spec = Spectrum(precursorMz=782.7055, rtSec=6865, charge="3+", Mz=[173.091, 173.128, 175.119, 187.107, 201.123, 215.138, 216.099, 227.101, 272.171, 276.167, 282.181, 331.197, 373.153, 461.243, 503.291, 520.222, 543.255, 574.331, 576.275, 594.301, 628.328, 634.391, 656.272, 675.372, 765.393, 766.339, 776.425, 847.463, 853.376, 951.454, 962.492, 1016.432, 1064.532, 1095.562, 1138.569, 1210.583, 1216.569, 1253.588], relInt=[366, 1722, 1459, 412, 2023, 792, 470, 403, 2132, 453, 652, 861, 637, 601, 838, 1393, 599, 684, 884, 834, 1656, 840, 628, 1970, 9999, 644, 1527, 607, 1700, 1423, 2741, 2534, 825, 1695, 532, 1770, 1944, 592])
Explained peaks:
| m/z | ion |
|---|---|
| 173.128 | a2 |
| 175.119 | y1 |
| 201.123 | b2 |
| 276.167 | y2 |
| 503.291 | y4 |
| 574.331 | y5 |
| 675.372 | y6 |
| 766.339 | b6-H2O |
| 776.425 | y7 |
| 847.463 | y8 |
| 962.492 | y9 |
First choice: SLYEYQLDDSGIDATTAQVTR
Estimated probability: 0.90
PTMs: none
Calculated monoisotopic mass: 2345.1023 Da
Precursor mass error: -3.2 ppm
Matched intensity: 28%
Protein: Quinidine resistance protein 3 (QDR3, P38227)
Location: 383-403
Protein's organism: Saccharomyces cerevisiae
Neutral mass: 2345.095 Da
Residues the ladder does not order: S1-L2, Y3-I12, Q18-V19

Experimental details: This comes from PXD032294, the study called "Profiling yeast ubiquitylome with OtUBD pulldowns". The specimen is from Saccharomyces cerevisiae. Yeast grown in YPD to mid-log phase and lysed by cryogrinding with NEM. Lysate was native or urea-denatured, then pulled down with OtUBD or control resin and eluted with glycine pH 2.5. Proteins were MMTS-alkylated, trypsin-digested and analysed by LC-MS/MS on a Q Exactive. Sample conditions: material: whole cell lysate, affinity pulldown eluate; medium: YPD; time: mid-exponential phase. Digestion: trypsin. What were the spectra measured on? Q Exactive.